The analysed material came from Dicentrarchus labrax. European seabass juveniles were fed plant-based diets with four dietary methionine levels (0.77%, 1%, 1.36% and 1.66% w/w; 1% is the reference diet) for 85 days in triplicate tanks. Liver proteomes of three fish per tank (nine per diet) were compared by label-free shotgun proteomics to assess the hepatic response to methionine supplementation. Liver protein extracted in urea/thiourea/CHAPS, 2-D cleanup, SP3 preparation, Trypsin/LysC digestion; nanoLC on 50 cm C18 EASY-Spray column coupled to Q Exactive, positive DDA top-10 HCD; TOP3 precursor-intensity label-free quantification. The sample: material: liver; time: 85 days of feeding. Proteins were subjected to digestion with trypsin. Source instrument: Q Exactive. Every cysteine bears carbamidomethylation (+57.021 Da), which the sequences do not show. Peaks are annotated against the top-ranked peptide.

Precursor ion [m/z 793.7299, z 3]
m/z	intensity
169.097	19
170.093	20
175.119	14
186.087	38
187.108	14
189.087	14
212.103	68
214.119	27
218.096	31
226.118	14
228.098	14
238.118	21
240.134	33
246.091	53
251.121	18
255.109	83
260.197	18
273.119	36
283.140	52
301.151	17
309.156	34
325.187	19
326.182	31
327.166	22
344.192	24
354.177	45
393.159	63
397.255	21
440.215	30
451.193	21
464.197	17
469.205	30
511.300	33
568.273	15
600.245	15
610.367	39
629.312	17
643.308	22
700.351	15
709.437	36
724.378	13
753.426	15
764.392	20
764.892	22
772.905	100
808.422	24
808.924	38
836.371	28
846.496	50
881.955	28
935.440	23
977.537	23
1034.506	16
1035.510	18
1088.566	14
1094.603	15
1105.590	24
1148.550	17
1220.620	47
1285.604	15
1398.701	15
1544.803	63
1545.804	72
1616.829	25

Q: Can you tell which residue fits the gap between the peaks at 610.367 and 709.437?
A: The observed gap, 99.070, agrees with the residue mass of valine (V), 99.068.

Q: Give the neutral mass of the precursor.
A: The expression (m/z − 1.00728) × 3 evaluates to 2378.168 Da.

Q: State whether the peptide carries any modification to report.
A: No, none.

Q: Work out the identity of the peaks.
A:
ion	m/z
int(AP)	169.097
b(3)	186.087
int(SV)	187.108
int(PN)	212.103
int(VN)	214.119
int(NM-CO)	218.096
int(NM)	246.091
b(4)-H2O	255.109
y(2)	260.197
b(4)	273.119
int(APN)	283.140
int(SVN)	301.151
int(PNI)	325.187
b(5)-H2O	354.177
int(NMF)	393.159
y(3)	397.255
int(PNID)	440.215
int(NMFA)	464.197
b(6)-NH3	469.205
y(4)	511.300
int(PNIDQ)	568.273
b(7)-NH3	600.245
y(5)	610.367
y(6)	709.437
y(12) 2+	724.378
y(13)-NH3 2+	764.392
y(13)-NH3 2+ iso1	764.892
y(13) 2+	772.905
y(14) 2+	808.422
y(14) 2+ iso1	808.924
y(7)	846.496
y(15) 2+	881.955
y(8)	977.537
y(9)-NH3	1088.566
y(9)	1105.590
y(10)	1220.620
y(13)	1544.803
y(13) iso1	1545.804

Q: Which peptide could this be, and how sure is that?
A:
1. GGASVNMFAPNIDQMHVVNHLK [0.99]